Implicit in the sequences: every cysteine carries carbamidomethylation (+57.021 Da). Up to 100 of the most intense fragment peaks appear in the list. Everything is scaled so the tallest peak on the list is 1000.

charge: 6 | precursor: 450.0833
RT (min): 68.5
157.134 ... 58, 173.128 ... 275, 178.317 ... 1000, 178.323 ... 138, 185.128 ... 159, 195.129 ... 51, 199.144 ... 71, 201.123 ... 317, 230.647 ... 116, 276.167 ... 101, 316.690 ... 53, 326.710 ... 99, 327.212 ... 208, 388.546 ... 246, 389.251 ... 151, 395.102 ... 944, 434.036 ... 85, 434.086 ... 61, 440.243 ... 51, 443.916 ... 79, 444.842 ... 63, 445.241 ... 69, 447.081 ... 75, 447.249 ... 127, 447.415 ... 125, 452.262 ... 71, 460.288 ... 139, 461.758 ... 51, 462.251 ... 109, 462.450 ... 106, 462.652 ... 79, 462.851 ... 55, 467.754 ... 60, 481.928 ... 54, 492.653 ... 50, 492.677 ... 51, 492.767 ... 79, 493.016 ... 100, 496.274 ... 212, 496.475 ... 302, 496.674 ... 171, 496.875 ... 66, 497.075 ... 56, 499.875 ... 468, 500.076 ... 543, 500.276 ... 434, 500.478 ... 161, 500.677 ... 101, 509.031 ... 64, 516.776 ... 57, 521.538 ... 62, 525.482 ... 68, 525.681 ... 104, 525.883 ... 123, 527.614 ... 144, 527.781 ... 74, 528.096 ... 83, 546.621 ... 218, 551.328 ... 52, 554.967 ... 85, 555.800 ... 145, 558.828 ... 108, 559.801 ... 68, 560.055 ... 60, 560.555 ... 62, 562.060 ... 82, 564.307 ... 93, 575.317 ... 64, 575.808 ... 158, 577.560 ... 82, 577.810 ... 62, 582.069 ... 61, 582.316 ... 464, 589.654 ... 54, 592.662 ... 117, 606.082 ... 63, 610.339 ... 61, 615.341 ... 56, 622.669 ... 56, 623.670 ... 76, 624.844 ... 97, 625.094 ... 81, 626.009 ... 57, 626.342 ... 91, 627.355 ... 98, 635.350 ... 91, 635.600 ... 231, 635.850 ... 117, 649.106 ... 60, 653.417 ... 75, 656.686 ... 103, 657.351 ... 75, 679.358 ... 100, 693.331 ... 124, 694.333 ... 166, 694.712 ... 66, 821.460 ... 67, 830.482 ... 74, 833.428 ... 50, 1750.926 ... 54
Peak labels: y2 (276.167), y3 (389.251), y3++ (195.129), y4 (460.288), y4++ (230.647), y6++ (316.690), y13+++ (462.251), z8 (830.482), z11++ (558.828), z12++ (627.355), z18+++ (626.009), b2 (201.123), c4 (452.262), c5 (551.328), c8 (821.460), c9++ (461.758), c12++ (615.341), c14+++ (481.928), c15+++ (527.614), c16+++ (546.621), c19+++ (656.686), a2 (173.128), parent-H2O^6 (447.081), parent-NH3^6 (447.249), parent-NH3^6 13C (447.415), z18+++ 13C (626.342)
Best match: SLPHVNVGTIGHVDHGKTTLTAALTR (0.99)
Formula: C117H195N37O36 | Matched intensity: 22% | Cleavages seen: 16 of 25 | Precursor neutral mass: 2694.456 Da | Order taken from the database: S1-L2, P3-H4, N6-G8, I10-H12, K17-T18, T21-A22, T25-R26

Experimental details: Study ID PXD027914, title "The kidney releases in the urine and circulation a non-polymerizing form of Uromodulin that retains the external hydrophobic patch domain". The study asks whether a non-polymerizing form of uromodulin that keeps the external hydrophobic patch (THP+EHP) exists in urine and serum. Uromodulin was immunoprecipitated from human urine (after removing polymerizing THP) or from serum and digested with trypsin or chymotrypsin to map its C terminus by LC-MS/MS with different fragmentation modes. Recorded for this sample: organism: Homo sapiens; method: Orbitrap Fusion Lumos, trypsin digest, EThcD. Proteins were proteolysed with trypsin. Fragmentation type: EThcD.